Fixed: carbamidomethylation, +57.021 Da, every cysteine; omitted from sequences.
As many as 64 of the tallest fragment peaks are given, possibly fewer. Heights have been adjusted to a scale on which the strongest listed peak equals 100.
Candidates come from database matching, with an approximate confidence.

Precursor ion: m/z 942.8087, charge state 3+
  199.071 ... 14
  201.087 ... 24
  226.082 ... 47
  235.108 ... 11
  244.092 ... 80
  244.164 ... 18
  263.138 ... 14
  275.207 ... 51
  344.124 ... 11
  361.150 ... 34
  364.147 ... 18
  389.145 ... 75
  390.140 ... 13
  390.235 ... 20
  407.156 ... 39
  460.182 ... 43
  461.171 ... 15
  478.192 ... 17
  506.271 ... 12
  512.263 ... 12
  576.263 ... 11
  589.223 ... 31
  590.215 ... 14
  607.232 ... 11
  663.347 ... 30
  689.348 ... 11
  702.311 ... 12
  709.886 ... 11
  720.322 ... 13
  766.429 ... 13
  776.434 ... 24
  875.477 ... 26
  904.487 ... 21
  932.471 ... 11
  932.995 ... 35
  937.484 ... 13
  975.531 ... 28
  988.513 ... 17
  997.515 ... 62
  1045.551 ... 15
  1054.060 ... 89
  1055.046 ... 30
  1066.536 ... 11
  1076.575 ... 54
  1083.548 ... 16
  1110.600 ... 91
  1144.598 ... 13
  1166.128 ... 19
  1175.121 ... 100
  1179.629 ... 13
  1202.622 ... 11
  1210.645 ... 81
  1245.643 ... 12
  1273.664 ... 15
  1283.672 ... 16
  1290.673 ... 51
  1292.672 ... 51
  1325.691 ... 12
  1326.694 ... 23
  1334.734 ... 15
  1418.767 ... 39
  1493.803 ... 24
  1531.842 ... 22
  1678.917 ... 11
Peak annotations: y2+ 275.207, y3+ 390.235, y5+ 663.347, y6+ 776.434, y7+ 904.487, y8+ 975.531, y9+ 1076.575, y11+ 1290.673, y12+ 1418.767, y12++ 709.886, y13+ 1531.842, y13++ 766.429, y14+ 1678.917, y15++ 875.477, y16++ 932.995, y17++ 997.515, y18++ 1054.060, y19++ 1110.600, y20++ 1175.121, y21++ 1210.645, b2+ 244.092, b3+ 407.156, b4+ 478.192, b5+ 607.232, b6+ 720.322, y17-H2O++ 988.513, y18-NH3++ 1045.551, b2-H2O+ 226.082, b3-H2O+ 389.145, b4-H2O+ 460.182, b4-NH3+ 461.171, b5-H2O+ 589.223, b6-H2O+ 702.311, AE internal 201.087, YA internal 235.108, YAE internal 364.147
First choice: ENYAELLEDAFLKN(deam)VTAQICIDKK (99%)
Molecular formula: C125H200N30O42S
Precursor error: -4.0 ppm
From protein: Collagen alpha-1(VI) chain (COL6A1, P12109)
Location: 791-814
Organism: Homo sapiens
Residues whose order the peaks leave open: E1-N2, N14-V15, C20-I21

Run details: Sampled organism(s): Homo sapiens. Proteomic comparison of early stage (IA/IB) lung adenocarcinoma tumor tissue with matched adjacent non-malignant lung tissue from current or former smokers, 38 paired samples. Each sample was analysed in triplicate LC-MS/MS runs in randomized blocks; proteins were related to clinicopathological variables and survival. Sample conditions: material: lung tissue; clinical group: adjacent non-malignant lung tissue; method: nanoLC-MS/MS, Q Exactive Plus, data-dependent, label-free. The proteins underwent trypsin digestion. Dissociation method: HCD.